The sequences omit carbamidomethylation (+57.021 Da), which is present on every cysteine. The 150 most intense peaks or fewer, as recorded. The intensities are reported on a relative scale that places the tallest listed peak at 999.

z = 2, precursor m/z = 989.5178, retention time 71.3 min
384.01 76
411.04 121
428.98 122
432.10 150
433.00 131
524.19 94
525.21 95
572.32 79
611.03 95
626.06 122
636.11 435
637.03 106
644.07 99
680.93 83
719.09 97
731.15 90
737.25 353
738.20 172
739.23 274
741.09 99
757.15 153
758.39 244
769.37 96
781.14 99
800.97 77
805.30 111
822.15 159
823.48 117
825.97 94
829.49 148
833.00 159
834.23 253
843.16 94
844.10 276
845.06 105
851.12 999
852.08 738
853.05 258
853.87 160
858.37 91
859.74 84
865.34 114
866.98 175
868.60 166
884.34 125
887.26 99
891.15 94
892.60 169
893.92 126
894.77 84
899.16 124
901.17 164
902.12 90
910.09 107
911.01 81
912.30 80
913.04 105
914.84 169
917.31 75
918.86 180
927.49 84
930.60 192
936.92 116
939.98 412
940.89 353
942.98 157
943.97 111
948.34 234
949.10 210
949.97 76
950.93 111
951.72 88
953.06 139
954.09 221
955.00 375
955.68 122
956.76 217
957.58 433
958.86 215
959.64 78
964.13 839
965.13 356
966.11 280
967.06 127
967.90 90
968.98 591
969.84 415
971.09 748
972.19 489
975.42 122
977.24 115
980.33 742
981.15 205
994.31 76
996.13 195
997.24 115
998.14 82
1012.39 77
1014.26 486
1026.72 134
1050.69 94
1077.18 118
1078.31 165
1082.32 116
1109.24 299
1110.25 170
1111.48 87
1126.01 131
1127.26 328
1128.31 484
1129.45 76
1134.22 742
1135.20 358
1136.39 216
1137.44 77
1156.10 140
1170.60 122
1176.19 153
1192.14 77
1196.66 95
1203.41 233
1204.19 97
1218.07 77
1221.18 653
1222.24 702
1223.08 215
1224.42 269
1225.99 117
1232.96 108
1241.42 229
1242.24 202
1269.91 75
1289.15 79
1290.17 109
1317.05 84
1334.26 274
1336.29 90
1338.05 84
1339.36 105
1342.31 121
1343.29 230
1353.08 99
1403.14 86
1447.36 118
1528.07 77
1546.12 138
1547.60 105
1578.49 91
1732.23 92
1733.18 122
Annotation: 432.10 = y4, 636.11 = y6, 737.25 = y7, 851.12 = y8, 964.13 = y9, 1077.18 = y10, 1134.22 = y11, 1221.18 = y12, 1334.26 = y13, 1447.36 = y14, 644.07 = b6, 757.15 = b7, 844.10 = b8, 901.17 = b9, 1014.26 = b10, 1127.26 = b11, 1241.42 = b12, 1342.31 = b13, 719.09 = y7-H2O, 384.01 = b4-H2O, 626.06 = b6-H2O, 739.23 = b7-H2O, 996.13 = b10-H2O, 1109.24 = b11-H2O, 1224.42 = b12-NH3, 980.33 = precursor-H2O^2, 637.03 = y6 isotope, 738.20 = y7 isotope, 845.06 = b8 isotope, 902.12 = b9 isotope, 965.13 = y9 isotope, 1135.20 = y11 isotope, 1242.24 = b12 isotope
Ranking:
  SQSVEIISGLLNTGM(ox)SVAR 99%
PTMs: oxidation on M15; Elemental formula: C82H144N24O30S; Precursor mass error: +0.5 ppm; Intensity explained: 34%; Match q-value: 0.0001; Residues the ladder does not order: S1-E5, G14-M15, S16-R19

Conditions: Peptides were generated by digestion with trypsin. The experiment used CID for fragmentation. Low-resolution MS/MS; allow 0.5 m/z on fragment masses.